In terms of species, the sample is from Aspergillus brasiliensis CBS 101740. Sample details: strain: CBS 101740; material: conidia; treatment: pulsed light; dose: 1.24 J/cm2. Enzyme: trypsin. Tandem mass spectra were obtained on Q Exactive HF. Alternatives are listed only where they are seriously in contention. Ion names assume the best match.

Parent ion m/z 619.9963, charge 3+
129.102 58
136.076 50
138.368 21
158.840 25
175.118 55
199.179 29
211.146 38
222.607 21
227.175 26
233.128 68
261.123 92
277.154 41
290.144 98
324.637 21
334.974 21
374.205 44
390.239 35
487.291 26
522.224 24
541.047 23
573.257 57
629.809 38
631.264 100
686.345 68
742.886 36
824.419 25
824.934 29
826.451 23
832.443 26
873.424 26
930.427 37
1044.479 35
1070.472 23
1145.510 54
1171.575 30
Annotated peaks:
y1	175.118
y2	290.144
y5	631.264
y9	930.427
y10	1044.479
y11	1145.510
y11^2+	573.257
y12^2+	629.809
y13^2+	686.345
y14^2+	742.886
y15^2+	824.419
b2	211.146
b3	374.205
b4	487.291
internal-IL-CO	199.179
internal-IL	227.175
internal-PY-CO	233.128
internal-PY	261.123
internal-YI	277.154
internal-YIL	390.239
imm. Y	136.076
Leading candidate: IPYILLTNGGGKPEDDR
Estimated confidence: confident, 99%
Modifications: none
Molecular formula: C82H132N22O27
Theoretical neutral mass: 1856.9632 Da
Precursor mass error: +2.1 ppm
Cleavages seen: 10 of 16
Source protein: Uncharacterized protein (ASPBRDRAFT_52813, A0A1L9UTF4)
Position in protein: 161-177
Stretches of unproven order: I1-P2, G9-K12, P13-D15